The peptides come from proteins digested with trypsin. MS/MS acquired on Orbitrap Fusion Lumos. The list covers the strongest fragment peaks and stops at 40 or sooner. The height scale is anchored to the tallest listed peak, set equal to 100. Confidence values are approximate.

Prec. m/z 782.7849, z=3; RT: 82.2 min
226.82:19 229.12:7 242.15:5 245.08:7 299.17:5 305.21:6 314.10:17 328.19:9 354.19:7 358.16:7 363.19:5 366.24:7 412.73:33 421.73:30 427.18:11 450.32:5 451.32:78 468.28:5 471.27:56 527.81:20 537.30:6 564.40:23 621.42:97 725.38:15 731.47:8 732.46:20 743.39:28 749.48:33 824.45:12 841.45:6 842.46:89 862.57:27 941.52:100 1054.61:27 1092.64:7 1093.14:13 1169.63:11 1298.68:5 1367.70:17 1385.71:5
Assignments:
* 451.32 = y1 +K[+304.2071]
* 564.40 = y2 +I
* 621.42 = y3 +G
* 749.48 = y4 +Q
* 862.57 = y5 +I
* 468.28 = b1 +[+304.2071]-Y
* 743.39 = b4 +TSS
* 842.46 = b5 +V
* 941.52 = b6 +V
* 1054.61 = b7 +I
* 1169.63 = b8 +D
* 1298.68 = b9 +E
* 1385.71 = b10 +S
* 731.47 = y4-H2O
* 732.46 = y4-NH3
* 725.38 = b4-H2O
* 824.45 = b5-H2O
* 1367.70 = b10-H2O
* 229.12 = int. ID
* 242.15 = int. IQ
* 245.08 = int. DE
* 299.17 = int. IQG
* 328.19 = int. VID
* 358.16 = int. IDE
* 305.21 = tag ion
Rank 1: [+304.2071]-YTSSVVIDESVIQGIK[+304.2071] (confidence 99%)
Modifications: a TMTpro tag on the N-terminus and a TMTpro tag on K16; Calculated mass: 2345.3339 Da; Precursor mass error: -0.4 ppm; Matched intensity: 73%; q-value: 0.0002